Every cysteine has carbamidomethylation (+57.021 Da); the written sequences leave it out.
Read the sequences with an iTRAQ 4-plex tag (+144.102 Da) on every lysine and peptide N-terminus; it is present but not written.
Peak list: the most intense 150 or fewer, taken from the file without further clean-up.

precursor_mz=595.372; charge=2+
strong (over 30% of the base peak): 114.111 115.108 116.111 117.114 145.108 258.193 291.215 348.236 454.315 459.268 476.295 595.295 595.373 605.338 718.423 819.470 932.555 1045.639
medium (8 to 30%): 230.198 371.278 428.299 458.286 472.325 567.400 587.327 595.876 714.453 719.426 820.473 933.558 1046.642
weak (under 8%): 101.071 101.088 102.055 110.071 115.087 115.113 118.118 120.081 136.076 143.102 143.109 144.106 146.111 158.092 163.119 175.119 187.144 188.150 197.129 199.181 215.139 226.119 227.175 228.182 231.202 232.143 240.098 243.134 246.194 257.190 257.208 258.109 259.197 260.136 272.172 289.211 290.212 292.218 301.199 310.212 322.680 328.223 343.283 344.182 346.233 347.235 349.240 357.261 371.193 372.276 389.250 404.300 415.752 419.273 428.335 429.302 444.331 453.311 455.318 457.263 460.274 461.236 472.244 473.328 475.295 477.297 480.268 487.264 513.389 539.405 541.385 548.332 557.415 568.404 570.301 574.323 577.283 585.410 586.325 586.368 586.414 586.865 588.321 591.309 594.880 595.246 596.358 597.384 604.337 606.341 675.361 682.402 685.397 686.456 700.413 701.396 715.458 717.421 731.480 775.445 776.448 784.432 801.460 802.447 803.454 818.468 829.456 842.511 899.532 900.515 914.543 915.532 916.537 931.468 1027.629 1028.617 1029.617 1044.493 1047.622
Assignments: 117.114: reporter, 116.111: reporter, 115.108: reporter, 819.470: y6, 145.108: cleaved tag, 258.193: b1, 348.236: y2, 114.111: reporter, 605.338: y4, 932.555: y7, 595.373: precursor²⁺, 476.295: y3, 718.423: y5, 454.315: b3-H2O, 291.215: y1, 459.268: y3-NH3, 230.198: a1, 587.327: y4-H2O, 472.325: b3, 371.278: b2, 820.473: y6 iso1, 595.876: precursor²⁺ iso1, 458.286: y3-H2O, 933.558: y7 iso1, 714.453: b5, 567.400: b4-H2O, 719.426: y5 iso1, 585.410: b4, 215.139: IT internal, 606.341: y4 iso1, 477.297: y3 iso1, 801.460: y6-H2O, 187.144: IT-CO internal, 802.447: y6-NH3, 310.212: ITL-H2O internal, 343.283: a2, 455.318: b3-H2O iso1, 328.223: ITL internal, 349.240: y2 iso1, 460.274: y3-NH3 iso1, 914.543: y7-H2O, 586.368: precursor-H2O²⁺, 259.197: b1 iso1, 115.113: reporter, 557.415: a4, 915.532: y7-NH3, 473.328: b3 iso1, 292.218: y1 iso1, 344.182: TLE internal, 118.118: reporter iso1, 586.865: precursor-H2O²⁺ iso1, 243.134: LE internal, 444.331: a3, 457.263: ITLE internal, 701.396: y5-NH3, 842.511: b6, 197.129: IT-H2O internal, 715.458: b5 iso1, 240.098: EQ-H2O internal, 101.071: imm(Q), 258.109: EQ internal, 568.404: b4-H2O iso1, 371.193: LEQ internal, 146.111: cleaved tag iso1, 803.454: y6-NH3 iso1, 899.532: b7, 472.244: TLEQ internal, 231.202: a1 iso1, 686.456: a5, 700.413: y5-H2O, 102.055: imm(E), 916.537: y7-NH3 iso1, 586.414: b4 iso1
What it could be:
* LITLEQGK 99%
Mods: only the fixed ones | Formula: C48[13C]6H96N12[15N]2O15 | Taxon: Mus musculus | Order taken from the database: none

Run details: This sample is of Mus musculus origin. The sample: material: sperm; itraq mix: Cmtm4 knockout and wild type. The protein sample was treated with trypsin for digestion. MS instrument: Q Exactive.